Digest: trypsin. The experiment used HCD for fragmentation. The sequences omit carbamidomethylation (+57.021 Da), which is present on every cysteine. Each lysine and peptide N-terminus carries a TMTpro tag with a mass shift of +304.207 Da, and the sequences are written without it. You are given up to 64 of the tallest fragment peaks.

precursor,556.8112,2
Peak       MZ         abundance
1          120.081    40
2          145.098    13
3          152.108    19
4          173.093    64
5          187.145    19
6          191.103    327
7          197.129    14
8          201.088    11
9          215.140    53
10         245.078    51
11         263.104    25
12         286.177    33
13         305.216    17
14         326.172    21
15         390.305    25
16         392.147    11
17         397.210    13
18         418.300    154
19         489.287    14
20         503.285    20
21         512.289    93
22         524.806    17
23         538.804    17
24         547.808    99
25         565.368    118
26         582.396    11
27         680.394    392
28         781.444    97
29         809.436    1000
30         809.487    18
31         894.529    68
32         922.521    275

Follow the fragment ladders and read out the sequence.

The precursor at m/z 556.8112 with charge 2+ has a neutral mass of 1111.608 Da.

Take a proton (1.007) as the start and read the b series from the N-terminus:
b1 418.300: +417.293 = L/I with the terminal +304.21
b2 565.368: +147.068 = F
b3 680.394: +115.026 = D
b4 809.436: +129.042 = E
b5 922.521: +113.085 = L/I
What remains between the final b ion and the whole peptide (MH+, less water)? 172.08 = possibly A + T (order not shown)

What the steps support is LFDEL<172.08>; they leave the rest open. Leu and Ile weigh the same, so both are written L.

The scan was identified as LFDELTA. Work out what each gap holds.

172.08: TA, 172.085 by calculation
Whole peptide: calculated 1111.609 Da, measured 1111.608.

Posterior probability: 0.98
Peak assignments: imm F (120.081), y2-18 (173.093), int LT-28 (187.145), y2 (191.103), int LT-18 (197.129), int LT (215.140), int DE (245.078), int FD (263.104), y3-18 (286.177), intact tag (305.216), a1 (390.305), int FDE (392.147), b1 (418.300), parent-18(2+) (547.808), b2 (565.368), b3 (680.394), a4 (781.444), b4 (809.436), a5 (894.529), b5 (922.521)